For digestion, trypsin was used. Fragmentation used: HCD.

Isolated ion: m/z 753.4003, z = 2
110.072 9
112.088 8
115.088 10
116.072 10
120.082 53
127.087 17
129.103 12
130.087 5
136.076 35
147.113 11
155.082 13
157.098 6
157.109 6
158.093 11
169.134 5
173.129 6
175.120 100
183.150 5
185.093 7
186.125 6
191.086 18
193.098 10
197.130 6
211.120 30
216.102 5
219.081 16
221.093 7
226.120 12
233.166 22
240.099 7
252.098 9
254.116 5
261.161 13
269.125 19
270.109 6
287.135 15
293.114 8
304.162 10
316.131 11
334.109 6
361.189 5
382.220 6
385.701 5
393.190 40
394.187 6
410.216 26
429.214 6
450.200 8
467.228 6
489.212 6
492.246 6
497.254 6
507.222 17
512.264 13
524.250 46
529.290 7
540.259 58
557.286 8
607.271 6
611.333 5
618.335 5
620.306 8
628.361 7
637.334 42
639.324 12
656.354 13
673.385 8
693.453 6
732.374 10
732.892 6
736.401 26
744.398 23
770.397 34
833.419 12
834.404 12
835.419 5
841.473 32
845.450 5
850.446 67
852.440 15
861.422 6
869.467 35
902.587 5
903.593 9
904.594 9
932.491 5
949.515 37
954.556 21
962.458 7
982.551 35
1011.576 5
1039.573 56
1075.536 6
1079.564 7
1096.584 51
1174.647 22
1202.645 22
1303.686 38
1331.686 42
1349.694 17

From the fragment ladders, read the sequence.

From precursor m/z 753.4003 and charge 2+, the neutral mass comes to 1504.786 Da.

y series from the C-terminal end, starting value H2O + H+ (19.018):
y1 175.120: +156.102 = R
y2 304.162: +129.042 = E
y3 467.228: +163.066 = Y
y4 524.250: +57.022 = G
y5 637.334: +113.084 = L/I
y6 736.401: +99.067 = V
y7 850.446: +114.045 = N
y8 949.515: +99.069 = V
y9 1096.584: +147.069 = F
Subtract the last y ion from the whole peptide (MH+): 409.21 = an open gap

Stepping through the b ions from the N-terminus, beginning from a proton (1.007):
b? 254.116: +253.109 = an open gap
b? 410.216: +156.100 = R
b? 557.286: +147.070 = F
b? 656.354: +99.068 = V
b? 770.397: +114.043 = N
b? 869.467: +99.070 = V
b? 982.551: +113.084 = L/I
b? 1039.573: +57.022 = G
b? 1202.645: +163.072 = Y
b? 1331.686: +129.041 = E
Step from the last b ion to MH+ less water: 156.10 = R

The steps fix [253.109]RFVNVLGYER, where a mass stands for residues that they leave open. Each L may be isoleucine.

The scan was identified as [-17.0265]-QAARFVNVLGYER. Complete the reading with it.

The gap of 253.109 is [-17.0265]-QAA, calculated 253.106.
Whole peptide: calculated 1504.779 Da, measured 1504.786.

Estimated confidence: near certain
Annotation: 175.120 (y1); 304.162 (y2); 467.228 (y3); 524.250 (y4); 637.334 (y5); 736.401 (y6); 850.446 (y7); 949.515 (y8); 1096.584 (y9); 254.116 (b3); 410.216 (b4); 557.286 (b5); 656.354 (b6); 770.397 (b7); 385.701 (b7^2+); 869.467 (b8); 982.551 (b9); 1039.573 (b10); 1202.645 (b11); 1331.686 (b12); 157.109 (y1-H2O); 158.093 (y1-NH3); 287.135 (y2-NH3); 450.200 (y3-NH3); 507.222 (y4-NH3); 620.306 (y5-NH3); 833.419 (y7-NH3); 932.491 (y8-NH3); 1079.564 (y9-NH3); 618.335 (y10-NH3^2+); 393.190 (b4-NH3); 540.259 (b5-NH3); 639.324 (b6-NH3); 852.440 (b8-NH3); 155.082 (a2); 226.120 (a3); 382.220 (a4); 529.290 (a5); 628.361 (a6); 841.473 (a8); 954.556 (a9); 1011.576 (a10); 1174.647 (a11); 1303.686 (a12); 744.398 (parent-H2O^2+); 193.098 (internal GY-CO); 221.093 (internal GY); 293.114 (internal YE); 361.189 (internal FVN); 112.088 (immonium R-NH3); 120.082 (immonium F); 136.076 (immonium Y)